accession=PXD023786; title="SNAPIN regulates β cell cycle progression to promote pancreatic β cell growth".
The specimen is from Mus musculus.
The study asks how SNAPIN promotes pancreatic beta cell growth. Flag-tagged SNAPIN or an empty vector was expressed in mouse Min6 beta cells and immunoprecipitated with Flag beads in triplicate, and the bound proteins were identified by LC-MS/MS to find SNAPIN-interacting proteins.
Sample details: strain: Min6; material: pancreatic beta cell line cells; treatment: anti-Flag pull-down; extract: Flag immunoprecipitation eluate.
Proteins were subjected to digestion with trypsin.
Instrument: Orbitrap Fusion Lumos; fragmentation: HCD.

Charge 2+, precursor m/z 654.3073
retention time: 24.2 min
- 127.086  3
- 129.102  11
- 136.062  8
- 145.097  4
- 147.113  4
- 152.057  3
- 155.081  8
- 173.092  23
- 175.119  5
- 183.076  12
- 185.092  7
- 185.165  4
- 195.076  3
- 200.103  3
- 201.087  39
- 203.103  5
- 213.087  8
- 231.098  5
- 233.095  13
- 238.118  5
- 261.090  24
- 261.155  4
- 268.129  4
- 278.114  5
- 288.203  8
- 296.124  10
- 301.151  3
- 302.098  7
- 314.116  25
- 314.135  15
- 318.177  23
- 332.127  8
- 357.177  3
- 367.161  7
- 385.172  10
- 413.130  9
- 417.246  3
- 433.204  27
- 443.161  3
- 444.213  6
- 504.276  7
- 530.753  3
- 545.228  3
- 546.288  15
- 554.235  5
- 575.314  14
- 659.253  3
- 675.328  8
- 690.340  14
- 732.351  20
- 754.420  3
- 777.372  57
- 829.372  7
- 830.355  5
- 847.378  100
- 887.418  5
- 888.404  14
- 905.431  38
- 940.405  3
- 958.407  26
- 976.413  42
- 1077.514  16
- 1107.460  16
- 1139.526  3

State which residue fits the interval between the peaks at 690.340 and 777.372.
They sit 87.032 apart, and that matches serine (S) (residue mass 87.032).

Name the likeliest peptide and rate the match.
ETTAQSDASEIR (very high)

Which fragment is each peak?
[(777.372, "y7+"), (905.431, "y8+"), (1077.514, "y10+"), (314.135, "b3-H2O+"), (575.314, "y5+"), (690.340, "y6+"), (888.404, "y8-NH3+"), (385.172, "b4-H2O+"), (288.203, "y2+"), (213.087, "b2-H2O+"), (504.276, "y4+"), (444.213, "y8-H2O++"), (175.119, "y1+"), (231.098, "b2+"), (887.418, "y8-H2O+"), (203.103, "a2+"), (301.151, "int TAQ"), (530.753, "y10-NH3++"), (417.246, "y3+")]
Looks chimeric with: EAMEDGEIDGNK, charge 2, m/z 654.27; its peaks: y1+ 147.113, b2+ 201.087, y2+ 261.155, y3+ 318.177, b3+ 332.127, y4+ 433.204, y5+ 546.288, y6+ 675.328, y7+ 732.351, y8+ 847.378, y10+ 1107.460